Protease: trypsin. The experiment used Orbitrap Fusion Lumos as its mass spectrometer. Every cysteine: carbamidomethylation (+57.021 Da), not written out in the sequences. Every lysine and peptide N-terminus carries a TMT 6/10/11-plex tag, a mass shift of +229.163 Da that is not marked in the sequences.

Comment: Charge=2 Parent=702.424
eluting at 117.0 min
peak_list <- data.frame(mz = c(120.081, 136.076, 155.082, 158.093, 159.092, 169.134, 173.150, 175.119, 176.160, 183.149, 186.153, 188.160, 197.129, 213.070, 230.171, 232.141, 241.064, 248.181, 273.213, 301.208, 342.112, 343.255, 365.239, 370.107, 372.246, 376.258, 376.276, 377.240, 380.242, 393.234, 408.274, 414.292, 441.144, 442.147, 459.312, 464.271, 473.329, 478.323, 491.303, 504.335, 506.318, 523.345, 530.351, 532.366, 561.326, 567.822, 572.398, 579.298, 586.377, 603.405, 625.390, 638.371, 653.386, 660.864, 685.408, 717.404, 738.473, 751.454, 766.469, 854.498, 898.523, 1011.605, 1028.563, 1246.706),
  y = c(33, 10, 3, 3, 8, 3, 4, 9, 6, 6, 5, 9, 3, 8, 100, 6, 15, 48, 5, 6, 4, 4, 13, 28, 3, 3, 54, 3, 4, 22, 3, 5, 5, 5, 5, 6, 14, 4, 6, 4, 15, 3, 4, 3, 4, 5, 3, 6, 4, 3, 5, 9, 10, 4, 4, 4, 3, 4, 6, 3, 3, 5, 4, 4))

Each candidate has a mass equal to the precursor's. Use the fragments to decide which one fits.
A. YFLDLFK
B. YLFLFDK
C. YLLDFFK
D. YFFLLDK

It is B, YLFLFDK. Number of matched b and y ions: 7 for A, 11 for B, 7 for C and 5 for D.

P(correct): 0.99
Marked peaks: immonium F (120.081) | immonium Y (136.076) | intact tag (230.171) | a1 (365.239) | y1 (376.276) | b1 (393.234) | a2 (478.323) | y2 (491.303) | b2 (506.318) | a3 (625.390) | y3 (638.371) | b3 (653.386) | a4 (738.473) | y4 (751.454) | b4 (766.469) | y5 (898.523) | y6 (1011.605) | b6 (1028.563)